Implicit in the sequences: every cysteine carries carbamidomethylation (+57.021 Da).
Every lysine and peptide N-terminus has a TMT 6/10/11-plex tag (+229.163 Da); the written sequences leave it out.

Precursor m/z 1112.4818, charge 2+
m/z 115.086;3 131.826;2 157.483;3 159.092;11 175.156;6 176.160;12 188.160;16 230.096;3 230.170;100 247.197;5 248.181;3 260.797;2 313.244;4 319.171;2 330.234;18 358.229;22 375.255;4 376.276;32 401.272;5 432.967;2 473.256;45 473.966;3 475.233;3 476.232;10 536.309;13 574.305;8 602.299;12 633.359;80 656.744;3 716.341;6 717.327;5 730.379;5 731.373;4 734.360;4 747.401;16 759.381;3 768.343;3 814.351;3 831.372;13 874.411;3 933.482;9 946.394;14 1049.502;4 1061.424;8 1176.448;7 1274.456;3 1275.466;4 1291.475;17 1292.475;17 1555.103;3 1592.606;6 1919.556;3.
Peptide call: QDENDDDDDWNPCK (99%)
Molecular formula: C85[13C]8H136N22[15N]2O37S
Theoretical neutral mass: 2222.9428 Da
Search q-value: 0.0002
Protein's organism: Homo sapiens
Observed mass: 2222.949 Da
Order taken from the database: none
Peak identities: 230.170 (intact tag), 633.359 (y3), 473.256 (b2), 376.276 (y1), 358.229 (b1), 330.234 (a1), 1292.475 (b9 iso1), 1291.475 (b9), 747.401 (y4), 946.394 (b6), 831.372 (b5), 536.309 (y2), 602.299 (b3), 159.092 (immonium W), 933.482 (y5), 1061.424 (b7), 574.305 (a3), 1176.448 (b8), 716.341 (b4), 730.379 (y4-NH3), 1275.466 (b9-NH3 iso1), 1274.456 (b9-NH3)

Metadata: Sample source (organism): Homo sapiens. Sample conditions: material: biliary tract cancer cells; strain: KKU-100; time: 30 min; extract: Fe(III)-IMAC phosphopeptide enrichment. The peptides result from digestion with trypsin. Acquisition was done on Q Exactive.